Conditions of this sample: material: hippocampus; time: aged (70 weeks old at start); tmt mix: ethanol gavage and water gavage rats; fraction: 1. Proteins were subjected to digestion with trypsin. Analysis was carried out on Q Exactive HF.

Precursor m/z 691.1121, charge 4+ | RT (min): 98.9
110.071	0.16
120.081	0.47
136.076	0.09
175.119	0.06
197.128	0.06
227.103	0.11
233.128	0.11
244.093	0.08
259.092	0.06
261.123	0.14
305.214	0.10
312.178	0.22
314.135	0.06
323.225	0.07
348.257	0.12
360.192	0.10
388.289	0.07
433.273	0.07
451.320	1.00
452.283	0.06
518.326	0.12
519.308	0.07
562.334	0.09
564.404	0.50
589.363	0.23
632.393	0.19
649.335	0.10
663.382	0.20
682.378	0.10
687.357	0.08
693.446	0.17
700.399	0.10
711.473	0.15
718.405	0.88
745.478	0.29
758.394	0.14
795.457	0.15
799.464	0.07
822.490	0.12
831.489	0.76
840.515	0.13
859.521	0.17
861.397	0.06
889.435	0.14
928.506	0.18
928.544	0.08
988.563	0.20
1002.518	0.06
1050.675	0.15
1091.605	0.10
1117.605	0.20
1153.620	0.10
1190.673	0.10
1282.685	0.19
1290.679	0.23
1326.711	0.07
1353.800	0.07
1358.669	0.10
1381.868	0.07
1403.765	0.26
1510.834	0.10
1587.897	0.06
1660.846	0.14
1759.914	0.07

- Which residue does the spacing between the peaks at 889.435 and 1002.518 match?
  The two peaks differ by 113.083; this matches leucine or isoleucine (L/I), residue mass 113.084.

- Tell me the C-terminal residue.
  R = arginine.

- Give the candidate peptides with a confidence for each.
  (tmtpro)-FFTVEPQHIPC(cam)VLMAFLDHR, 99%

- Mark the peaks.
  175.119 -> y1, 312.178 -> y2, 687.357 -> y5, 758.394 -> y6, 889.435 -> y7, 1002.518 -> y8, 1358.669 -> y11, 452.283 -> b1, 700.399 -> b3, 799.464 -> b4, 928.506 -> b5, 1153.620 -> b7, 1290.679 -> b8, 1403.765 -> b9, 1660.846 -> b11, 1759.914 -> b12, 110.071 -> Imm-H, 120.081 -> Imm-F, 305.214 -> tag ion